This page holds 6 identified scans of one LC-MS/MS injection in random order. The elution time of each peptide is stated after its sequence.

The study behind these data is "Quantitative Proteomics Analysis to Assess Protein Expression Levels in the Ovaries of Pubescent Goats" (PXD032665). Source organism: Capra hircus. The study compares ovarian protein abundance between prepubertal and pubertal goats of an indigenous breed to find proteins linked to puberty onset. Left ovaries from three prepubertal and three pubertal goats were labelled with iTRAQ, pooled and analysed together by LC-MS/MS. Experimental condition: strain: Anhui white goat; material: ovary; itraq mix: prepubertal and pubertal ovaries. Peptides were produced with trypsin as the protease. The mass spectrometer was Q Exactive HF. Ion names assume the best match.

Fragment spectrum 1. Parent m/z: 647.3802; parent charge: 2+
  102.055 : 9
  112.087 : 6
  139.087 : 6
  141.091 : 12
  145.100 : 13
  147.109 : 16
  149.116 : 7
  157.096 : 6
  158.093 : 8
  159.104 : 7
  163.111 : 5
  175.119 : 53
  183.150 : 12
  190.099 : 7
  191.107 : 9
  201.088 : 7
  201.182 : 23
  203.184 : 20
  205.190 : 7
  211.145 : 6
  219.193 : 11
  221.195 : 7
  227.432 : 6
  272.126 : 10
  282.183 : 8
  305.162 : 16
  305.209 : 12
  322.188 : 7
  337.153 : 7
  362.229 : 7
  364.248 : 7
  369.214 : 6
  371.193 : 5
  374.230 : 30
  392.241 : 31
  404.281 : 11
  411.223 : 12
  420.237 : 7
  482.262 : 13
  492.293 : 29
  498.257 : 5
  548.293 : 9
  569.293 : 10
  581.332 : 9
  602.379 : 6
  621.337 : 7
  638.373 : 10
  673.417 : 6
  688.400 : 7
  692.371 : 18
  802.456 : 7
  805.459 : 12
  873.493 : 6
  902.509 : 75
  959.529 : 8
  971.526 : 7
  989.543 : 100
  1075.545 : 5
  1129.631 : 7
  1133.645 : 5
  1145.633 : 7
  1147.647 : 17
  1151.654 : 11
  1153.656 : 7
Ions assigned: y8 (902.509) | y1 (175.119) | b1 (392.241) | y4 (492.293) | y6 (692.371) | y2-NH3 (305.162) | internal PIAEA (482.262) | cleaved tag (305.209) | internal PIAE (411.223) | y7 (805.459) | internal AEA (272.126) | precursor-H2O++ (638.373) | immonium E (102.055) | internal PIAEAV (581.332) | y1-NH3 (158.093) | internal PIA (282.183) | y5 (621.337) | a1 (364.248) | y2 (322.188) | b5 (802.456) | immonium R-NH3 (112.087) | b4 (673.417) | b6 (873.493) | b3 (602.379) | internal AEAV (371.193)
Possible identities:
1) (itraq8)-SPIAEAVFR (probable)
RT (min): 43.9

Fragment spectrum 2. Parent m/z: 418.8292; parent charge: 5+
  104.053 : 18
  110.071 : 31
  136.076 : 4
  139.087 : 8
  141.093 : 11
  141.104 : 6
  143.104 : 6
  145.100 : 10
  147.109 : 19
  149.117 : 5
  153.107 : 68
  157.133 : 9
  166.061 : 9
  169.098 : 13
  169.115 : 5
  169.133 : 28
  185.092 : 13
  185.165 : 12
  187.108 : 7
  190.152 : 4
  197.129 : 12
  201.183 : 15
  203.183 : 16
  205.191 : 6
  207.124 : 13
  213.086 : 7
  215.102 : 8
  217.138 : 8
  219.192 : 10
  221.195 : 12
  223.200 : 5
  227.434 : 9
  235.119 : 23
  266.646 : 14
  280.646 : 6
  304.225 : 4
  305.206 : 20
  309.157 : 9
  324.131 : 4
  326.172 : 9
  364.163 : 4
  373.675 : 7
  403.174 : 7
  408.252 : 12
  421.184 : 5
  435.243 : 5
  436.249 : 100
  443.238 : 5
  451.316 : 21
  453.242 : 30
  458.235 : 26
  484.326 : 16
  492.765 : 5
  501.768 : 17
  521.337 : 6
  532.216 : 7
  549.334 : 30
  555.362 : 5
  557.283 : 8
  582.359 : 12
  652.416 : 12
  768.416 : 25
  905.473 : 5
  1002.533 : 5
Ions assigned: b1 (436.249) | immonium H (110.071) | b2 (549.334) | y5++ (453.242) | y4 (768.416) | y1 (451.316) | immonium M (104.053) | y6++ (501.768) | a1 (408.252) | y2 (582.359) | y7-H2O++ (557.283) | a2 (521.337) | y5 (905.473) | internal EPHG (421.184) | y6-H2O++ (492.765) | y6 (1002.533) | y9+++ (443.238) | internal HGE (324.131)
Possible identities:
1) (itraq8)-MIVDPVEPHGEMK(itraq8) (secure)
RT (min): 38.5

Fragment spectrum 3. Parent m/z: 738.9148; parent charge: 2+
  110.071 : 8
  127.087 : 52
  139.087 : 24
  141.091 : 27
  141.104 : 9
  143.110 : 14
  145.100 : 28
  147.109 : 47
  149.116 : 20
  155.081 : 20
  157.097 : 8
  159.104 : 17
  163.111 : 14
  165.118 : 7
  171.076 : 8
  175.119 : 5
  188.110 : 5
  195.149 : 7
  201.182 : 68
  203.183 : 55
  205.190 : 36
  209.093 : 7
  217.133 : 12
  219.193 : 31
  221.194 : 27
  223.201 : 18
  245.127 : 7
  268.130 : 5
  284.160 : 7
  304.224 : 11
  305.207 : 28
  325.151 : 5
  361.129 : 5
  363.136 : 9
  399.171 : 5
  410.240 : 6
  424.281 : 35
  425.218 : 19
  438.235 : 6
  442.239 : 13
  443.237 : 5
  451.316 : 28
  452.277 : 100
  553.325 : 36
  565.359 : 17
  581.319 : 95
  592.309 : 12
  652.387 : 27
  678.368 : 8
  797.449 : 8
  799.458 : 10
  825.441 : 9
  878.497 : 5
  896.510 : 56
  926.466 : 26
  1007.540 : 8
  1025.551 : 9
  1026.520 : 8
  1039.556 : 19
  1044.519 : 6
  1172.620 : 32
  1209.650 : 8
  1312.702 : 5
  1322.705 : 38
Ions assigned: b1 (452.277) | b2 (581.319) | y5 (896.510) | a2 (553.325) | a1 (424.281) | y1 (451.316) | y3 (652.387) | y2 (565.359) | y4 (799.458) | y6 (1025.551) | b4 (825.441) | y6-H2O (1007.540) | b6 (1026.520) | a4 (797.449) | b3 (678.368) | y5-H2O (878.497)
Possible identities:
1) (itraq8)-FEPFSNK(itraq8) (secure)
RT (min): 39.6

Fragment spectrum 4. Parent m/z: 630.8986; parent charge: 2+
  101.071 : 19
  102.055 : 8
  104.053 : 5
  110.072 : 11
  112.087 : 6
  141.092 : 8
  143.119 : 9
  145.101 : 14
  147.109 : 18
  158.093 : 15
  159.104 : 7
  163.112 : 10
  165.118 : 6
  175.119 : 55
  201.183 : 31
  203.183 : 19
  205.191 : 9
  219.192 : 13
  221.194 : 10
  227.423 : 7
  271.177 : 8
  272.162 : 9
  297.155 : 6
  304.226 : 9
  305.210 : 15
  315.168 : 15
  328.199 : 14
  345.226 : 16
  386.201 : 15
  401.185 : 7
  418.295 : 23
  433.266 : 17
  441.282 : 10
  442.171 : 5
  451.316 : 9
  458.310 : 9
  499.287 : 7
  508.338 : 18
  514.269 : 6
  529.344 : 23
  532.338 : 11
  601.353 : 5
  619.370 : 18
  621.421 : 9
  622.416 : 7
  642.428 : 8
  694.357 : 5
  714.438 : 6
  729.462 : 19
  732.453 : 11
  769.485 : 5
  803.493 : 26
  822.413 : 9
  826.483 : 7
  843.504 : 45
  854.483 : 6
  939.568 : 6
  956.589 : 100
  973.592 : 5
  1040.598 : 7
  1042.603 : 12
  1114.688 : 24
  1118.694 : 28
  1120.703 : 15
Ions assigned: y1 (175.119) | y8 (843.504) | b5 (803.493) | b1 (418.295) | y5 (529.344) | y7 (729.462) | b3 (619.370) | y3 (345.226) | internal NSL (315.168) | y1-NH3 (158.093) | internal NSLA (386.201) | cleaved tag (305.210) | y3-NH3 (328.199) | b4 (732.453) | b2 (532.338) | y4-NH3 (441.282) | y4 (458.310) | internal SLA (272.162) | y2-NH3 (271.177) | y6 (642.428) | y8-NH3 (826.483) | b4-H2O (714.438) | immonium R-NH3 (112.087) | internal NSL-H2O (297.155) | b7 (973.592) | b3-H2O (601.353)
Possible identities:
1) (itraq8)-LNSLAIGLR (secure)
RT (min): 48.2

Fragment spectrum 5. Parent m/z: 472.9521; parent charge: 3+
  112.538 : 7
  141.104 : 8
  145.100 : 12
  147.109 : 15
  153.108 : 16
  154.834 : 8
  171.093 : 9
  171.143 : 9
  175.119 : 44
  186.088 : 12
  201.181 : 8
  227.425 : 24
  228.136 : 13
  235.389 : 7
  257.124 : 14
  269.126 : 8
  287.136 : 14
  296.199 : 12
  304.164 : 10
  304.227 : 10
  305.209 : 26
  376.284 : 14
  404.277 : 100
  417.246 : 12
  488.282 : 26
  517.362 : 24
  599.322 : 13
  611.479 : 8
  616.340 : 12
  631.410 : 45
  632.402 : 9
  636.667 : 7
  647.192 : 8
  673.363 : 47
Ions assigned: b1 (404.277) | y6 (673.363) | b3 (631.410) | y1 (175.119) | y4 (488.282) | b2 (517.362) | a1 (376.284) | internal GQA (257.124) | y2-NH3 (287.136) | y5-NH3 (599.322) | internal LN (228.136) | y3 (417.246) | internal GQ (186.088) | y5 (616.340) | y2 (304.164)
Possible identities:
1) (itraq8)-VLNLGQALER (secure)
RT (min): 48.7

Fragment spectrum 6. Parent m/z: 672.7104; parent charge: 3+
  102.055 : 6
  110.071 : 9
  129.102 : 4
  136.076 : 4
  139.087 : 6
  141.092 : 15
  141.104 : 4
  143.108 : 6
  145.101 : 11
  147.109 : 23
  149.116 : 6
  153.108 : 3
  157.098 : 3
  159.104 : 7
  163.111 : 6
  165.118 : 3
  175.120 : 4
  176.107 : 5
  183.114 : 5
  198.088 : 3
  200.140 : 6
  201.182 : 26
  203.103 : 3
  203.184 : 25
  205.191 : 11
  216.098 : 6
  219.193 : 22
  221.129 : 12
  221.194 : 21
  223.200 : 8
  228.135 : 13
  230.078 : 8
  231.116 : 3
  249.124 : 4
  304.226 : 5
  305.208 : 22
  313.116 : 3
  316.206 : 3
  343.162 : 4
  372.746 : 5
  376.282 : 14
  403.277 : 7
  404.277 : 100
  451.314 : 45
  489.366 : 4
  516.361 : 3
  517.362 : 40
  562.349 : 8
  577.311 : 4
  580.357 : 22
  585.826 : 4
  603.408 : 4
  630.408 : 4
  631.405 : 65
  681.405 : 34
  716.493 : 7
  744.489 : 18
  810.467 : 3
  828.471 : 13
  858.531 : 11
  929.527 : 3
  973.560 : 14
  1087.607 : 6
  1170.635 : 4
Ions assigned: b1 (404.277) | b3 (631.405) | y1 (451.314) | b2 (517.362) | y3 (681.405) | y2 (580.357) | b4 (744.489) | b6 (973.560) | a1 (376.282) | internal IN (228.135) | y4 (828.471) | internal TF-CO (221.129) | b5 (858.531) | internal ND (230.078) | y2-H2O (562.349) | a4 (716.493) | immonium E (102.055) | b7 (1087.607) | internal IN-CO (200.140) | internal NT (216.098) | internal TF (249.124) | a3 (603.408) | a2 (489.366) | internal LND (343.162) | b8-H2O (1170.635) | y5 (929.527) | y4-H2O (810.467) | internal NT-H2O (198.088)
Possible identities:
1) (itraq8)-VINLNDNTFTEK(itraq8) (secure)
RT (min): 43.6